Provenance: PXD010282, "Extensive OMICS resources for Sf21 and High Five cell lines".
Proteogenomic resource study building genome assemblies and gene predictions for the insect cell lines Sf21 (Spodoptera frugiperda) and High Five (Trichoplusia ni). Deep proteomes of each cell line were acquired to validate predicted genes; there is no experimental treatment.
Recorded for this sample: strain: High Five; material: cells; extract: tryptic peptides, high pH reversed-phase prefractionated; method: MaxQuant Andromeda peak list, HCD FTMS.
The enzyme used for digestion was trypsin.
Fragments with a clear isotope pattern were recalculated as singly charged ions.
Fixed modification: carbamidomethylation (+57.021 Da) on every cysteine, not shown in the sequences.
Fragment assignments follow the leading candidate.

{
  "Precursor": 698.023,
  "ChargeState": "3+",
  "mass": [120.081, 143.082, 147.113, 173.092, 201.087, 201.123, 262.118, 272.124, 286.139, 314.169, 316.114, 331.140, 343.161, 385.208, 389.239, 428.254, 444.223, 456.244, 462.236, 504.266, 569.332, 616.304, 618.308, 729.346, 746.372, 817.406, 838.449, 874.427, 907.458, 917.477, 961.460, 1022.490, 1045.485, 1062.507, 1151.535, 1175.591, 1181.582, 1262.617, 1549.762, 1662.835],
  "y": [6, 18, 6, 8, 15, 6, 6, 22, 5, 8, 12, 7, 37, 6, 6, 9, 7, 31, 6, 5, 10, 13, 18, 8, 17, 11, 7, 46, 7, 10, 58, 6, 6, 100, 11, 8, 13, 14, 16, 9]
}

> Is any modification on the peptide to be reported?
No, none.

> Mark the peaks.
ion	m/z
y(1)+ +K	147.113
y(3)+ +LE	389.239
y(4)+ +D	504.266
y(5)+ +N	618.308
y(6)+ +Q	746.372
y(7)+ +A	817.406
y(8)+ +G	874.427
y(9)+ +S	961.460
y(10)+ +T	1062.507
y(11)+ +I	1175.591
y(12)+ +S	1262.617
b(2)+ +AA	143.082
b(3)+ +E	272.124
b(4)+ +A	343.161
b(5)+ +I	456.244
b(6)+ +I	569.332
b(9)+ +FNS	917.477
y(6)-NH3+	729.346
y(10)-NH3+	1045.485
a(5)+	428.254
AE-CO internal	173.092
AE internal	201.087
SI internal	201.123
FN internal	262.118
EAI internal	314.169
AEAI internal	385.208
IFNS internal	462.236
imm(F)	120.081

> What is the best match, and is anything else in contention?
1. AAEAIIFNSITSGAQNDLEK | 99%

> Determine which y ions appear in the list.
y1, y3, y4, y5, y6, y7, y8, y9, y10, y11 and y12.

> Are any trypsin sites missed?
None were missed.

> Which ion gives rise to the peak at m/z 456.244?
The signal at m/z 456.244 is annotated b(5)+: the first 5 residues (AAEAI), charge 1+.